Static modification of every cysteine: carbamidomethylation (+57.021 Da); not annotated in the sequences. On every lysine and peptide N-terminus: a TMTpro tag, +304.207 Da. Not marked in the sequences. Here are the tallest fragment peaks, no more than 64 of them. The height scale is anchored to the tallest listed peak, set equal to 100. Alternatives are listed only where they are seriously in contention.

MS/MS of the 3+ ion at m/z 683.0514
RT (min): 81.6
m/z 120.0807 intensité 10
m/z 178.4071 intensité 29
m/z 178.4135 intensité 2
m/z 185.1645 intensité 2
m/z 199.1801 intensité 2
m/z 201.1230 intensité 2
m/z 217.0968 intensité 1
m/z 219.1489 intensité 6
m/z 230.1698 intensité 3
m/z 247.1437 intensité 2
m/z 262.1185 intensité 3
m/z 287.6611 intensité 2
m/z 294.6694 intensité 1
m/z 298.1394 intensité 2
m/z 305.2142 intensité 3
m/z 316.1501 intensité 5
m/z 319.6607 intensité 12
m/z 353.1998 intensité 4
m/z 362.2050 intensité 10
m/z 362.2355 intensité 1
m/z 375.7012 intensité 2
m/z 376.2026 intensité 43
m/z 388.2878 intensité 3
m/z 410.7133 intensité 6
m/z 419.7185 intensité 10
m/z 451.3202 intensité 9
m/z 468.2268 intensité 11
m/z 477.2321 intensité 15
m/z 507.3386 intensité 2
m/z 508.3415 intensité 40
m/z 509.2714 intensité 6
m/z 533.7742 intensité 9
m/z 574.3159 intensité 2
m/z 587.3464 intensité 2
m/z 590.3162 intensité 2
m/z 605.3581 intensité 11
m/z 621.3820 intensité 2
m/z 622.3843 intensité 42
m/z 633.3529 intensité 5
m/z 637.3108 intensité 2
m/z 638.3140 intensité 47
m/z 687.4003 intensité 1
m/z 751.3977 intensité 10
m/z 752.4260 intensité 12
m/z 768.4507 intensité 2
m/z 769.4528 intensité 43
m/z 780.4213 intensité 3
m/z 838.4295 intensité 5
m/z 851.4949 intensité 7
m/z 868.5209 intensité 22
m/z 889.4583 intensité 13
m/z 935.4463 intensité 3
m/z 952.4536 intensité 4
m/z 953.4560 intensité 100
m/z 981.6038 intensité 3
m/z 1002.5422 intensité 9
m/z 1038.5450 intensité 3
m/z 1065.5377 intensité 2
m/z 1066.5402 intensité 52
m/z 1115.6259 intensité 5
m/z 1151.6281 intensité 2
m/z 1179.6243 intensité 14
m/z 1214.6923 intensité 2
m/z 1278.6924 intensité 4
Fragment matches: 451.3202 is y1, 508.3415 is y2, 622.3843 is y3, 769.4528 is y4, 868.5209 is y5, 981.6038 is y6, 605.3581 is y8²⁺, 362.2355 is b1, 509.2714 is b2, 638.3140 is b3, 751.3977 is b4, 838.4295 is b5, 953.4560 is b6, 1066.5402 is b7, 1179.6243 is b8, 1278.6924 is b9, 752.4260 is y4-NH3, 851.4949 is y5-NH3, 574.3159 is b3-CH4SO, 687.4003 is b4-CH4SO, 889.4583 is b6-CH4SO, 935.4463 is b6-H2O, 1002.5422 is b7-CH4SO, 1115.6259 is b8-CH4SO, 1214.6923 is b9-CH4SO, 1038.5450 is a7, 1151.6281 is a8, 201.1230 is LS internal, 219.1489 is VF-CO internal, 247.1437 is VF internal, 262.1185 is FN internal, 298.1394 is LSD-H2O internal, 316.1501 is LSD internal, 120.0807 is immonium F, 305.2142 is tag ion
Sequence: GM(ox)ELSDLIVFNGK
Confidence in the match: 99%
Mods: oxidation on M2
Monoisotopic mass: 2046.1317 Da
Mass error: +0.3 ppm
Matched intensity: 72%
Bond coverage: 12 of 12
From protein: Soluble calcium-activated nucleotidase 1 (CANT1, Q8WVQ1)
Residues: 164-176
Taxon: Homo sapiens
Order not fixed by the main ion series: none

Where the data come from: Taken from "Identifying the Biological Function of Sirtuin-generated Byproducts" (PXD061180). Species: Homo sapiens. Recorded for this sample: strain: HCT116; material: cell lysate; extract: soluble fraction after 48-58 °C heat gradient; multiplexed treatments: water control, O-acetyl-ADP-ribose, ADP-ribose, nicotinamide, NAD, AMP (1 mM each). Enzyme: trypsin. MS2 spectra: HCD, acquired on Orbitrap Fusion Lumos.